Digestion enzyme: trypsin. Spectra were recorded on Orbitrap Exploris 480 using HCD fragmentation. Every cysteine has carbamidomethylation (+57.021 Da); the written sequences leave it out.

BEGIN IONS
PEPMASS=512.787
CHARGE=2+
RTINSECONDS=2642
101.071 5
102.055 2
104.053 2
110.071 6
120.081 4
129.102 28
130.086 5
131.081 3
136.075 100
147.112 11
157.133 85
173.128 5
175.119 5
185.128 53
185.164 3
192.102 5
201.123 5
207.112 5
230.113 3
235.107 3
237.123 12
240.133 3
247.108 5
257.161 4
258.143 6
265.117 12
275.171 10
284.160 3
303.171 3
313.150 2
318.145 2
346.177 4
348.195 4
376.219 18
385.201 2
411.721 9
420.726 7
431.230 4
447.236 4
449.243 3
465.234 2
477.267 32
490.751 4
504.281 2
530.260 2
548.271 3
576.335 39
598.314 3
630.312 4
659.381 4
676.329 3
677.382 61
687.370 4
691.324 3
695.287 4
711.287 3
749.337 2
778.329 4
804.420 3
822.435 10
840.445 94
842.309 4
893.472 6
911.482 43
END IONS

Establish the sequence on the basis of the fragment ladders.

The precursor appears at m/z 512.787 with charge 2+; its neutral mass is 1023.559 Da.

y series, read from the C-terminus, starting from water plus a proton (19.018):
y1 147.112: +128.094 = K
y2 275.171: +128.059 = Q
y3 376.219: +101.048 = T
y4 477.267: +101.048 = T
y5 576.335: +99.068 = V
y6 677.382: +101.047 = T
y7 840.445: +163.063 = Y
y8 911.482: +71.037 = A
Remainder from the last y ion to MH+: 113.08 = L/I

b ladder (N-terminus first), start = proton (1.007):
b2 185.128: +184.121 = tentatively A + L/I, order unknown
b3 348.195: +163.067 = Y
b4 449.243: +101.048 = T

Peptide match LAYTVTTQK; calc. mass 1023.560 Da. The ladders do not distinguish L from I.

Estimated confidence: confident, 99%
Ion assignments: 136.08 is imm(Y); 840.45 is y7; 157.13 is a2; 677.38 is y6; 185.13 is b2; 911.48 is y8; 576.34 is y5; 477.27 is y4; 129.10 is y1-H2O; 376.22 is y3; 237.12 is internal YT-CO; 265.12 is internal YT; 147.11 is y1; 275.17 is y2; 822.44 is y7-H2O; 411.72 is y7-H2O^2; 420.73 is y7^2; 258.14 is y2-NH3; 893.47 is y8-H2O; 207.11 is internal AY-CO; 130.09 is y1-NH3; 201.12 is internal TV; 173.13 is internal TV-CO; 247.11 is internal YT-H2O; 101.07 is imm(Q); 447.24 is y8-H2O^2; 431.23 is b4-H2O; 257.16 is y2-H2O; 348.20 is b3; 230.11 is internal TQ; 449.24 is b4; 235.11 is internal AY; 465.23 is internal YTVT